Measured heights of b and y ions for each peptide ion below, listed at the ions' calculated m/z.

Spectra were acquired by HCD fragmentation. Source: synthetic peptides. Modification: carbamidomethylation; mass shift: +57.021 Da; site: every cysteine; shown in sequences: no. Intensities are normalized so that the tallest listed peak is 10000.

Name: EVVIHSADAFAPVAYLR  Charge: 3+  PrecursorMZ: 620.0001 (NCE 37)
175.12;4919 <y1>,229.12;1793 <b2>,
288.20;1199 <y2>,328.19;471 <b3>,
359.72;2428 <y6++>,426.22;431 <b8++>,
451.27;1200 <y3>,522.30;5161 <y4>,
578.33;422 <b5>,621.37;3101 <y5>,
718.42;10000 <y6>,736.40;461 <b7>,
789.46;1472 <y7>,815.44;1718 <y15++>,
851.43;1357 <b8>,922.46;4102 <b9>,
1069.53;1885 <b10>

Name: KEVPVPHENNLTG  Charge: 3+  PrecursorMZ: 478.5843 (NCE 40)
177.09;10000 <y2>,258.14;3030 <b2>,
357.21;9507 <b3>,394.23;1545 <b7++>,
454.27;2744 <b4>,458.75;1796 <b8++>,
515.77;3044 <b9++>,553.33;3829 <b5>,
572.79;3211 <b10++>,650.39;666 <b6>,
787.45;935 <b7>,916.49;437 <b8>

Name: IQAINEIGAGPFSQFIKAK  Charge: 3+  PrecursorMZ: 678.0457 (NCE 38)
147.11;2308 <y1>,218.15;2419 <y2>,
242.15;10000 <b2>,313.19;7246 <b3>,
346.24;4016 <y3>,426.27;217 <b4>,
459.33;2056 <y4>,533.31;1191 <y9++>,
540.31;306 <b5>,561.82;1636 <y10++>,
597.34;331 <y11++>,606.40;2708 <y5>,
625.85;842 <y12++>,669.36;1893 <b6>,
682.39;381 <y13++>,734.46;854 <y6>,
821.49;3481 <y7>,968.56;1890 <y8>,
1065.61;2759 <y9>,1122.63;2939 <y10>,
1193.67;1080 <y11>,1250.69;5249 <y12>,
1363.77;764 <y13>

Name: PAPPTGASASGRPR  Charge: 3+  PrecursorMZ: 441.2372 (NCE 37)
169.10;1399 <b2>,175.12;302 <y1>,
266.15;44 <b3>,272.17;573 <y2>,
322.19;39 <y6++>,365.70;335 <y7++>,
401.22;287 <y8++>,429.73;2406 <y9++>,
480.25;5176 <y10++>,521.27;42 <b6>,
528.78;10000 <y11++>,572.33;475 <y5>,
574.30;157 <b13++>,577.31;1754 <y12++>,
612.83;292 <y13++>,643.36;313 <y6>,
730.40;604 <y7>,801.43;202 <y8>,
858.45;602 <y9>,959.50;648 <y10>,
1056.55;351 <y11>

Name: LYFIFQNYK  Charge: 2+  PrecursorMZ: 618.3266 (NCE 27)
147.11;435 <y1>,277.15;4534 <b2>,
424.22;2910 <y3>,424.22;2910 <b3>,
480.25;353 <y7++>,552.28;809 <y4>,
699.35;5298 <y5>,812.43;3687 <y6>,
812.43;3687 <b6>,959.50;10000 <y7>,
1122.56;975 <y8>

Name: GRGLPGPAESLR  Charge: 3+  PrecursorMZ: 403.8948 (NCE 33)
175.12;1392 <y1>,214.13;281 <b2>,
241.15;377 <b5++>,269.66;408 <b6++>,
271.15;473 <b3>,288.20;345 <y2>,
318.18;529 <b7++>,336.69;1683 <y6++>,
353.70;92 <b8++>,365.20;27 <y7++>,
375.24;2014 <y3>,384.24;2754 <b4>,
413.72;147 <y8++>,481.29;184 <b5>,
504.28;4363 <y4>,538.31;10000 <b6>,
575.31;6240 <y5>,672.37;1754 <y6>,
706.40;230 <b8>,729.39;1647 <y7>

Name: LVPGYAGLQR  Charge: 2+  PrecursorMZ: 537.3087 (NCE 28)
175.12;59 <y1>,213.16;408 <b2>,
303.18;36 <y2>,310.21;5 <b3>,
354.20;48 <y6++>,416.26;48 <y3>,
431.23;10000 <y8++>,473.28;464 <y4>,
480.77;62 <y9++>,544.32;490 <y5>,
707.38;428 <y6>,764.40;760 <y7>,
861.46;1791 <y8>

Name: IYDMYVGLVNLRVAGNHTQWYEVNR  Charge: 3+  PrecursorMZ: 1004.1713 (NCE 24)
175.12;960 <y1>,277.15;1417 <b2>,
392.18;5596 <b3>,523.22;807 <b4>,
686.29;1674 <b5>,785.35;1582 <b6>,
921.97;918 <y15++>,955.46;927 <b8>,
978.99;1250 <y16++>,994.47;1310 <y7>,
1009.02;1241 <b18++>,1028.53;2112 <y17++>,
1085.07;989 <y18++>,1095.52;1103 <y8>,
1113.58;10000 <y19++>,1163.11;3840 <y20++>,
1244.65;3718 <y21++>,1312.14;878 <b22++>,
1367.68;2747 <y23++>

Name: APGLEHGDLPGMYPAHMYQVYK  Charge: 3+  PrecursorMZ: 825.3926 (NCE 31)
147.11;7324 <y1>,169.10;3320 <b2>,
226.12;4219 <b3>,310.18;4033 <y2>,
339.20;1923 <b4>,409.24;1256 <y3>,
484.74;2915 <y7++>,520.26;1923 <y8++>,
522.76;2240 <b11++>,568.78;6636 <y9++>,
605.30;2001 <b6>,650.31;2954 <y10++>,
700.37;3708 <y5>,753.86;1294 <b15++>,
792.87;2424 <y13++>,822.39;2896 <b16++>,
831.41;3184 <y6>,849.41;1451 <y14++>,
890.44;5757 <b9>,935.44;1636 <y16++>,
968.47;2576 <y7>,1033.47;3306 <b19++>,
1039.50;2683 <y8>,1044.51;4949 <b11>,
1136.56;10000 <y9>,1153.54;1660 <y20++>,
1175.55;4502 <b12>,1299.62;1786 <y10>,
1338.61;3674 <b13>,1506.70;1473 <b15>,
1584.73;1365 <y13>

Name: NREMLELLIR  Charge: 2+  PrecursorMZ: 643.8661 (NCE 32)
175.12;4277 <y1>,401.29;555 <y3>,
514.37;838 <y4>,643.41;10000 <y5>,
756.50;580 <y6>,773.36;985 <b6>,
886.45;969 <b7>,999.53;2374 <b8>,
1016.58;1857 <y8>,1112.61;781 <b9>